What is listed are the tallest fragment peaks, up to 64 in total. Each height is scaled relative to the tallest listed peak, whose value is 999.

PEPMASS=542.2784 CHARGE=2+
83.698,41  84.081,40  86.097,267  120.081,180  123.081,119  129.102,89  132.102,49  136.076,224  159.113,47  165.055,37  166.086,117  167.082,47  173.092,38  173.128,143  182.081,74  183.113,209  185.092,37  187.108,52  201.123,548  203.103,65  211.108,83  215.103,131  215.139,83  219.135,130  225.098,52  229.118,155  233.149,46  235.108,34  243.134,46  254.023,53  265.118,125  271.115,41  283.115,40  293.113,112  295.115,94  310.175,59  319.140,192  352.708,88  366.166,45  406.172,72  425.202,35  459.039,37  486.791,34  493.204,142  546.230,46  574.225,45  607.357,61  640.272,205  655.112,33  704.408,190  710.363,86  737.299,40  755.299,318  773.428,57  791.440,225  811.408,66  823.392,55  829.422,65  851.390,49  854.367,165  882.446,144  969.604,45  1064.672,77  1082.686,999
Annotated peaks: y5 (607.36), y6 +P (704.41), y6(2+) (352.71), y7 +S (791.44), b2 +YE (293.11), y7-H2O (773.43), a2 (265.12), L/I immonium (86.10), Y immonium (136.08)
Hits:
1. YESPGIYRV 90%
Molecular formula: C50H74N12O15 | Error: +2.4 ppm | Protein: VPS10 domain-containing receptor SorCS2 (SORCS2, Q96PQ0) | Species: Homo sapiens
Further peaks fit a co-eluting peptide: EVVDFSSHY [z=2] - y1 (182.08), b2 (229.12), y2 (319.14), y3 (406.17), y4 (493.20), y5 (640.27), y6 (755.30), y7 (854.37)

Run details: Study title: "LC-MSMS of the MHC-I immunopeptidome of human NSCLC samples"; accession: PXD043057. Source species: Homo sapiens. Conditions of this sample: material: lung tumor tissue; clinical group: non-small cell lung carcinoma; extract: MHC class I immunoprecipitation (W6/32), eluted peptides. Protease digestion: not performed. For these measurements the instrument was orbitrap.